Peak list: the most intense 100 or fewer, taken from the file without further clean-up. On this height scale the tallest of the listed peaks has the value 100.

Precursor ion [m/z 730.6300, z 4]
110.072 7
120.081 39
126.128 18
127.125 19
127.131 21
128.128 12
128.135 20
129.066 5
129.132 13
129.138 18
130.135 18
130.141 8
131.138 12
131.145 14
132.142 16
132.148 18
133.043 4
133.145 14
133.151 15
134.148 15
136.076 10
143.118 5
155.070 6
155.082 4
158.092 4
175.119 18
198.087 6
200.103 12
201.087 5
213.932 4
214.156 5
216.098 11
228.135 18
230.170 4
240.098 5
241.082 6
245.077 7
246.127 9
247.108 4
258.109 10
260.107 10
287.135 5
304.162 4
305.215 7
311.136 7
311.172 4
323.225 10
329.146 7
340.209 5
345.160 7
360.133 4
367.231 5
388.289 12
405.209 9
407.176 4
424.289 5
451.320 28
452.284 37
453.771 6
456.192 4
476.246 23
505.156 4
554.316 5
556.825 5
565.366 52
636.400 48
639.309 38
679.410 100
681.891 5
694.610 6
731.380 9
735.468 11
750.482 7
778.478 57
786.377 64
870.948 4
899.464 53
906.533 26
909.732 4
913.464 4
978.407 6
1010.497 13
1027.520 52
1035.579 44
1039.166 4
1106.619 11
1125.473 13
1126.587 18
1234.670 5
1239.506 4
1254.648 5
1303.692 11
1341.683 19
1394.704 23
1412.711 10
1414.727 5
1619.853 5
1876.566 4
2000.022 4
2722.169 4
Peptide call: (tmtpro)-FLNVQEAQC(cam)LASQVQLFYATER
Match confidence: almost certain
Modifications: a TMTpro tag on the N-terminus and carbamidomethylation on C9
Molecular formula: C124[13C]7H204N32[15N]2O39S
Error: -0.4 ppm
Bond coverage: 21 of 21
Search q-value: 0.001
Measured neutral mass: 2918.491 Da
Order taken from the database: none
Assigned peaks: 120.081 imm. F, 126.128 reporter ion, 127.125 reporter ion, 127.131 reporter ion, 128.128 reporter ion, 128.135 reporter ion, 129.132 reporter ion, 129.138 reporter ion, 130.135 reporter ion, 130.141 reporter ion, 131.138 reporter ion, 131.145 reporter ion, 132.142 reporter ion, 132.148 reporter ion, 133.043 imm. C(cam), 133.145 reporter ion, 133.151 reporter ion, 134.148 reporter ion, 136.076 imm. Y, 158.092 y_1-NH3, 175.119 y_1, 198.087 int(SQ-H2O), 200.103 int(AQ), 201.087 int(EA), 216.098 int(SQ), 228.135 int(LN), 240.098 int(QE-H2O), 258.109 int(QE), 287.135 y_2-NH3, 304.162 y_2, 305.215 whole tag, 311.136 int(FY), 329.146 int(QEA), 345.160 int(C(cam)LA), 360.133 int(AQC(cam)), 405.209 y_3, 424.289 a_1, 452.284 b_1, 476.246 y_4, 565.366 b_2, 639.309 y_5, 679.410 b_3, 750.482 a_4, 778.478 b_4, 786.377 y_6, 899.464 y_7, 906.533 b_5, 1010.497 y_8-NH3, 1027.520 y_8, 1035.579 b_6, 1106.619 b_7, 1126.587 y_9, 1234.670 b_8, 1254.648 y_10, 1341.683 y_11, 1394.704 b_9, 1412.711 y_12

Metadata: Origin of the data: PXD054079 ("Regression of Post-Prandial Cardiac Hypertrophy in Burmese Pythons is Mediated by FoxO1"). The sample was sourced from Python bivittatus. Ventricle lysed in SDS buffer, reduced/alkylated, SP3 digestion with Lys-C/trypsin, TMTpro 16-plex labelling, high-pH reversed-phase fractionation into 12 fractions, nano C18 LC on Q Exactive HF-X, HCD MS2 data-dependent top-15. Experimental condition: material: heart ventricle tissue; mixed: pooled feeding timepoints (TMT multiplex). For digestion, trypsin was used. The measurements were made on Q Exactive HF-X. Fragment m/z values are singly charged equivalents where a charge could be assigned, and as recorded otherwise.